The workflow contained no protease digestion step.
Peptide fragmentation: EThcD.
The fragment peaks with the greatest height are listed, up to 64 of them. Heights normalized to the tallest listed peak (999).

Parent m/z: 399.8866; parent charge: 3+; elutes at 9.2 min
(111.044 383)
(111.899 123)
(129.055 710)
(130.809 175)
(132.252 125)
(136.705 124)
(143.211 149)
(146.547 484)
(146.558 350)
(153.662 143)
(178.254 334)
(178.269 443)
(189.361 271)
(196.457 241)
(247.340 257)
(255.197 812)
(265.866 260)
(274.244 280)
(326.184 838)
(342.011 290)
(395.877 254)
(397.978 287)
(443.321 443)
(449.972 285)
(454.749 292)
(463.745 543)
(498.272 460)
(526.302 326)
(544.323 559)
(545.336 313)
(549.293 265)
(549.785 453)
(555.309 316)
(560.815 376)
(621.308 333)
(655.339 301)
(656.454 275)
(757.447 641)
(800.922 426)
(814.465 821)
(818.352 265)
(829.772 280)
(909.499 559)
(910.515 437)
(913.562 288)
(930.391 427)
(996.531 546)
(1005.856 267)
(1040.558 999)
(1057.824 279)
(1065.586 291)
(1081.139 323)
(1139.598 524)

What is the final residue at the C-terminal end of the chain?
Arginine, symbol R.

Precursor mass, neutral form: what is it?
The value is 1196.638 Da, the product of (m/z − 1.00728) and 3.

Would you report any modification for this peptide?
No.

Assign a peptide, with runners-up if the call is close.
SVSRPGRGEPR
Est. probability: 0.98

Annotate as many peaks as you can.
454.75 = z8++ | 463.75 = b9++ | 498.27 = z9++ | 544.32 = c5+ | 655.34 = z6+ | 757.45 = c7+ | 814.47 = c8+ | 909.50 = z8+H+ | 996.53 = z9+H+ | 1040.56 = c10+

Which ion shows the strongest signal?
Ion c10+ is the peak at m/z 1040.558: the first 10 residues (SVSRPGRGEP), charge 1+.

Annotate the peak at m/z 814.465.
m/z 814.465 is due to c8+, that is, the first 8 residues (SVSRPGRG), charge 1+.